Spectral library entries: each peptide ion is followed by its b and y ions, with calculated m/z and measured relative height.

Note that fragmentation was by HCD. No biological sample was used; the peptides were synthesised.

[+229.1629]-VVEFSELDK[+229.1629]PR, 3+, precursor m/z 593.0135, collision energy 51
175.119=82.0 <y1>
272.172=43.0 <y2>
315.218=11.0 <y3²⁺>
329.239=100.0 <b1>
428.307=58.0 <b2>
557.350=69.0 <b3>
629.430=19.0 <y3>
704.418=13.0 <b4>
744.457=2.0 <y4>
791.450=7.0 <b5>
857.541=3.0 <y5>
920.493=3.0 <b6>
986.583=1.0 <y6>
1073.615=2.0 <y7>
1220.684=1.0 <y8>

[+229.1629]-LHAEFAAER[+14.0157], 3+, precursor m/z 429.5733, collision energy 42
189.135=51.0 <y1>
240.660=73.0 <b2²⁺>
276.179=10.0 <b3²⁺>
318.177=5.0 <y2>
340.700=9.0 <b4²⁺>
343.254=100.0 <b1>
389.214=17.0 <y3>
460.251=26.0 <y4>
480.313=50.0 <b2>
551.350=8.0 <b3>
607.320=13.0 <y5>
680.393=4.0 <b4>
736.362=4.0 <y6>
807.400=2.0 <y7>

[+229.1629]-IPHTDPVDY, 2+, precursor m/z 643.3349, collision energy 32
182.081=4.0 <y1>
297.108=7.0 <y2>
339.710=6.0 <b4²⁺>
343.254=39.0 <b1>
396.177=1.0 <y3>
397.224=100.0 <b5²⁺>
440.307=5.0 <b2>
445.750=31.0 <b6²⁺>
493.229=23.0 <y4>
495.285=13.0 <b7²⁺>
552.798=38.0 <b8²⁺>
577.366=17.0 <b3>
608.256=2.0 <y5>
678.414=9.0 <b4>
793.441=60.0 <b5>
890.493=1.0 <b6>
943.416=3.0 <y8>
989.562=1.0 <b7>

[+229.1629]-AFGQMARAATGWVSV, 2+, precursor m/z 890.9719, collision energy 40
118.086=9.0 <y1>
205.118=35.0 <y2>
301.207=100.0 <b1>
448.276=44.0 <b2>
496.271=31.0 <b7²⁺>
505.297=23.0 <b3>
509.277=10.0 <y10²⁺>
531.789=5.0 <b8²⁺>
567.308=8.0 <b9²⁺>
617.832=9.0 <b10²⁺>
633.356=64.0 <b4>
646.343=51.0 <b11²⁺>
739.382=51.0 <b12²⁺>
764.396=45.0 <b5>
788.916=16.0 <b13²⁺>
832.432=6.0 <b14²⁺>
835.433=24.0 <b6>
946.510=11.0 <y9>
991.534=5.0 <b7>
1017.548=12.0 <y10>
1148.588=8.0 <y11>
1276.647=7.0 <y12>
1291.678=20.0 <b11>
1333.668=17.0 <y13>
1477.757=7.0 <b12>
1480.737=19.0 <y14>

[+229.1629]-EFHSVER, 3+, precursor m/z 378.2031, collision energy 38
175.119=58.0 <y1>
304.162=12.0 <y2>
314.164=4.0 <y5²⁺>
322.174=7.0 <b3²⁺>
359.213=100.0 <b1>
365.690=6.0 <b4²⁺>
403.230=17.0 <y3>
490.262=61.0 <y4>
506.281=53.0 <b2>
627.321=4.0 <y5>
643.340=2.0 <b3>
774.389=1.0 <y6>

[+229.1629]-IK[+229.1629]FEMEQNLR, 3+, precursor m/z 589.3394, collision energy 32
175.119=63.0 <y1>
288.203=9.0 <y2>
343.254=26.0 <b1>
350.760=21.0 <b2²⁺>
402.246=6.0 <y3>
424.294=14.0 <b3²⁺>
488.815=63.0 <b4²⁺>
530.305=29.0 <y4>
554.335=36.0 <b5²⁺>
618.857=66.0 <b6²⁺>
659.347=9.0 <y5>
682.886=64.0 <b7²⁺>
712.382=61.0 <y9²⁺>
739.908=100.0 <b8²⁺>
790.388=34.0 <y6>
796.450=39.0 <b9²⁺>
919.430=13.0 <y7>
1066.499=19.0 <y8>

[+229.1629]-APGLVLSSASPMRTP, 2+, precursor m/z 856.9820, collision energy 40
116.071=4.0 <y1>
217.118=2.0 <y2>
301.207=100.0 <b1>
373.219=5.0 <y3>
398.260=4.0 <b2>
455.282=14.0 <b3>
504.260=2.0 <y4>
568.366=27.0 <b4>
601.313=11.0 <y5>
667.434=26.0 <b5>
688.345=7.0 <y6>
748.926=8.0 <b13²⁺>
759.382=5.0 <y7>
780.518=12.0 <b6>
846.414=8.0 <y8>
867.550=6.0 <b7>
933.446=17.0 <y9>
954.582=5.0 <b8>
1025.619=4.0 <b9>
1046.530=17.0 <y10>
1112.651=8.0 <b10>
1145.598=10.0 <y11>
1258.682=3.0 <y12>
1315.704=13.0 <y13>
1412.757=42.0 <y14>